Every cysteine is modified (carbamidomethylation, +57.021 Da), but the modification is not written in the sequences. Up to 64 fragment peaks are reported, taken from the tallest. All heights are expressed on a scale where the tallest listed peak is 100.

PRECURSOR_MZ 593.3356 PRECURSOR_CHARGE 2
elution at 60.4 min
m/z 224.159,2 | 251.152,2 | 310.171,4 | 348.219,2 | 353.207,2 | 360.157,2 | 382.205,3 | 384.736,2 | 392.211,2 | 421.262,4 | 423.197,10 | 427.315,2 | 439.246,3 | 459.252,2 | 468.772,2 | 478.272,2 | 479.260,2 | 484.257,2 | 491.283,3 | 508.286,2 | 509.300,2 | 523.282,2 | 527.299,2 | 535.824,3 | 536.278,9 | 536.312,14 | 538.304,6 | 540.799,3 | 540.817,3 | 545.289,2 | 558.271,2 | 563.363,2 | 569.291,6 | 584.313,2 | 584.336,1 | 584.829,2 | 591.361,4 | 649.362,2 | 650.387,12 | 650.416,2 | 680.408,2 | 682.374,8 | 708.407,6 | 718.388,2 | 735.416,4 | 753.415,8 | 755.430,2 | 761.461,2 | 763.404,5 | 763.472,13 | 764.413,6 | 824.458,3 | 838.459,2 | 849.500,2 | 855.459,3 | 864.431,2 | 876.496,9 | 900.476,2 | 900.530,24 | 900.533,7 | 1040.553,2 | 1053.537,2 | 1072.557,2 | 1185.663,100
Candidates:
1. N[Deamidated]GIHIINLYK: 90%
PTMs: deamidation on N1
Formula: C55H88N14O15
Intensity explained: 59%
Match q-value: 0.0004
Organism: Flavobacterium johnsoniae
Precursor neutral mass: 1184.657 Da
Stretches of unproven order: G2-I3, Y9-K10
Ion assignments:
mz,ion
310.171,y2
382.205,b7²⁺
423.197,b4
478.272,internal-HIIN
508.286,a5
527.299,y9-NH3²⁺
535.824,y9²⁺
536.278,b5
584.336,precursor-H2O²⁺
584.829,precursor-NH3²⁺
649.362,b6
650.387,y5
735.416,a7
763.404,b7
763.472,y6
876.496,b8
900.530,y7
1185.663,precursor

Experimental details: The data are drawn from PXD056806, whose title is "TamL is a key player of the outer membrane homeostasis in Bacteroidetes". Species sampled: Flavobacterium johnsoniae. The sample: medium: CYE medium. enzyme=trypsin. These spectra were measured on timsTOF Pro.